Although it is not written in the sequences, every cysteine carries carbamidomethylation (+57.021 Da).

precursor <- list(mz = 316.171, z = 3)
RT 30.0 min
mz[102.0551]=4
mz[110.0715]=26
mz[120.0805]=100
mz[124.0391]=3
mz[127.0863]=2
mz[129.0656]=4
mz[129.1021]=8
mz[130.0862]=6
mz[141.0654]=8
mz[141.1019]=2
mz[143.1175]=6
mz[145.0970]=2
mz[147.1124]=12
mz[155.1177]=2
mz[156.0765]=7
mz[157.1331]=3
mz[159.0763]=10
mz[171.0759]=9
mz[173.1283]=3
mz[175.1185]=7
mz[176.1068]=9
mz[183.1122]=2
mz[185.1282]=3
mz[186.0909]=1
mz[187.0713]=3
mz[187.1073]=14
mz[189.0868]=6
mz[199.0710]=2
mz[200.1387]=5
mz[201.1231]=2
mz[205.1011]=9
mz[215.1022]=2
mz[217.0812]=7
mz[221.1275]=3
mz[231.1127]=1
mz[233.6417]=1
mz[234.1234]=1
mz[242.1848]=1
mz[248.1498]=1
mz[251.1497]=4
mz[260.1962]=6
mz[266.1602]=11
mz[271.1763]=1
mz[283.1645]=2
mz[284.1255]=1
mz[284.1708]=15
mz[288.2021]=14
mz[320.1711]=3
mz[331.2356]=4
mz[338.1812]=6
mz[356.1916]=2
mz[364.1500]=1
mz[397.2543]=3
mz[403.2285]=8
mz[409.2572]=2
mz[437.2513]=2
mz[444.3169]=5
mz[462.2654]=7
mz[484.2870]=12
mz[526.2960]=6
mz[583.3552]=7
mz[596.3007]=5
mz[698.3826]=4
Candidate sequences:
- FTDVSLHK, 99%
Mods: none
Chemical formula: C43H67N11O13
Calculated mass: 945.4920 Da
Intensity explained: 61%
Cleavages seen: 6 of 7
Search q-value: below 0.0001
Precursor neutral mass: 945.491 Da
Order not shown by the fragments: F1-T2
Interpreted peaks: imm H = 110.0715, imm F = 120.0805, y1-18 = 129.1021, y1-17 = 130.0862, y1 = 147.1124, internal SL-28 = 173.1283, internal SL-18 = 183.1122, internal VS = 187.1073, internal TD-28 = 189.0868, internal TD-18 = 199.0710, internal SL = 201.1231, internal DV = 215.1022, internal TD = 217.0812, a2 = 221.1275, b2-18 = 231.1127, y4-18^2 = 233.6417, internal LH = 251.1497, y2-18 = 266.1602, y2 = 284.1708, internal SLH-18 = 320.1711, internal SLH = 338.1812, b3 = 364.1500, y3 = 397.2543, internal VSLH = 437.2513, y4 = 484.2870, y5 = 583.3552, y6 = 698.3826

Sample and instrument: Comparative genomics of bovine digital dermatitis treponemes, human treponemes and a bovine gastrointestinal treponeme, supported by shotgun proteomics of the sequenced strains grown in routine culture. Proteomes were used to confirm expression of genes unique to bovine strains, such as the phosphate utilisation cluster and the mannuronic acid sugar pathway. The sample: material: cell pellet. The sample was digested using trypsin. Mass spectrometer used: Q Exactive.